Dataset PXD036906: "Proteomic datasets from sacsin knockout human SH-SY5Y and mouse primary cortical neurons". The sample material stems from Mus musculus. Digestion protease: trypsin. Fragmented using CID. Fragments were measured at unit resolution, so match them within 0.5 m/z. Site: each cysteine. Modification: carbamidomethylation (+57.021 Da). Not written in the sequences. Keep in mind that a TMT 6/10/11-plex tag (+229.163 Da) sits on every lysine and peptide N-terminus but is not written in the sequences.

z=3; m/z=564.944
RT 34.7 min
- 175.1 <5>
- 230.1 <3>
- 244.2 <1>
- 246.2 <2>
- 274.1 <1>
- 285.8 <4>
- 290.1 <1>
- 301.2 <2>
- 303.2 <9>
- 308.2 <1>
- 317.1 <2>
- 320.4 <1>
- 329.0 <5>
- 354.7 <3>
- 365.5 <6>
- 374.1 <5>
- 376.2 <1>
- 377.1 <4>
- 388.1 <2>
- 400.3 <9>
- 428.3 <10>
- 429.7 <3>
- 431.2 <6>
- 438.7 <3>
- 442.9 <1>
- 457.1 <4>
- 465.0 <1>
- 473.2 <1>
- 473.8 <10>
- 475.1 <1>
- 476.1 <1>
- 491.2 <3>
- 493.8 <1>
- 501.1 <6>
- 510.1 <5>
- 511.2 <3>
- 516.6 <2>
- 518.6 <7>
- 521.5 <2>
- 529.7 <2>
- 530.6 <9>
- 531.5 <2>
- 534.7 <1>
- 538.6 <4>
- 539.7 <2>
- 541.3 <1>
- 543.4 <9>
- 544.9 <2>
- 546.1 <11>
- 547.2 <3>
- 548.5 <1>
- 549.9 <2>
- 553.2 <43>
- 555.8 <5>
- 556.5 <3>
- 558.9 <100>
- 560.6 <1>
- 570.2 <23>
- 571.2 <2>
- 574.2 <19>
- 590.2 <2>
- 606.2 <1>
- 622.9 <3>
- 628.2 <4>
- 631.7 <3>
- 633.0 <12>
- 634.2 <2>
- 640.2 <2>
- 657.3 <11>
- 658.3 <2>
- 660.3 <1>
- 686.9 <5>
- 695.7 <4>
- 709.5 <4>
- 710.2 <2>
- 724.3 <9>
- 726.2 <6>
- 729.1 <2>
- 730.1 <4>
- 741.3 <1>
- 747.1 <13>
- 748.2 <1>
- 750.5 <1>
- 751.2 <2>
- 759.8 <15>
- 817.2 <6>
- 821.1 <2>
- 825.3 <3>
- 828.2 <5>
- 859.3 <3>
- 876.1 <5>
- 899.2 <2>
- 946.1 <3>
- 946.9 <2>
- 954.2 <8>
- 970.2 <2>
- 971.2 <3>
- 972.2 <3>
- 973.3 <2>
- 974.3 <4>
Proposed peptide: NLLSCENSDQGAR
Assignment confidence: 0.99
PTMs: only the fixed ones
Elemental formula: C64[13C]4H114N21[15N]O26S
Calculated monoisotopic mass: 1691.8100 Da
Share of listed intensity explained: 62%
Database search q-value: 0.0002
Observed mass: 1691.810 Da
Peak annotations: 175.1 (y1); 303.2 (y3); 374.1 (y7 2+); 431.2 (y4); 438.7 (y8 2+); 457.1 (b2); 473.8 (b6 2+); 518.6 (y9 2+); 530.6 (b7 2+); 546.1 (y5); 547.2 (y5 isotope); 553.2 (b3-NH3 or y10-H2O 2+); 558.9 (precursor-H2O 3+); 570.2 (b3); 571.2 (b3 isotope); 574.2 (b8 2+); 631.7 (b9 2+); 633.0 (y6); 634.2 (y6 isotope); 657.3 (b4); 658.3 (b4 isotope); 724.3 (b11 2+); 747.1 (y7); 748.2 (y7 isotope); 759.8 (b12 2+); 817.2 (b5); 876.1 (y8)